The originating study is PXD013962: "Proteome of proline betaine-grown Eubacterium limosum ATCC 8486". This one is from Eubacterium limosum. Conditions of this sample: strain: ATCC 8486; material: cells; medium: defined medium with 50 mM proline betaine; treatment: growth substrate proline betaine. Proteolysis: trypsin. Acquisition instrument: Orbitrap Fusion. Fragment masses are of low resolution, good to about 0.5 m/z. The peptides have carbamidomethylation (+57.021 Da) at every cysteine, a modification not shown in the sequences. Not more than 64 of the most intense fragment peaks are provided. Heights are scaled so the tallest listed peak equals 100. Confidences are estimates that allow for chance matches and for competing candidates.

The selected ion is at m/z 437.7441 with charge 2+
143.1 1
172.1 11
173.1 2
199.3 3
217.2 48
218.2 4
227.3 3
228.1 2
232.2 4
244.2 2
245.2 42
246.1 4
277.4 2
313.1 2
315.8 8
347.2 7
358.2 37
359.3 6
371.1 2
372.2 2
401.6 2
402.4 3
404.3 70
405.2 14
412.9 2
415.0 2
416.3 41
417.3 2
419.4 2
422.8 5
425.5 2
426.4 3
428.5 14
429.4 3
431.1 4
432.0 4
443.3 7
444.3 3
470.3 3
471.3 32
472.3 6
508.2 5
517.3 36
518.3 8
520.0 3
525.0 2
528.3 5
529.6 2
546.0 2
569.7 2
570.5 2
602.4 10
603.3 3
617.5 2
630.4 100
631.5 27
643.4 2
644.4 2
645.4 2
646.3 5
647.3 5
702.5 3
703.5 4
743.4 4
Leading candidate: MILIGN[+0.9840]GR - firm, 99%
PTMs: deamidation on N6; Chemical formula: C37H67N11O11S; Calculated monoisotopic mass: 873.4742 Da; Cleavages seen: 6 of 7; Precursor neutral mass: 873.474 Da; Order not shown by the fragments: G7-R8
Fragment matches: {"a2": 217.2, "y2": 232.2, "b2": 245.2, "y6^2": 315.8, "y3": 347.2, "b3": 358.2, "b3 isotope": 359.3, "y7^2": 372.2, "y4": 404.3, "y4 isotope": 405.2, "precursor-H2O^2": 428.5, "a4": 443.3, "b4": 471.3, "b4 isotope": 472.3, "y5": 517.3, "y5 isotope": 518.3, "b5": 528.3, "y6": 630.4, "y6 isotope": 631.5, "y7": 743.4}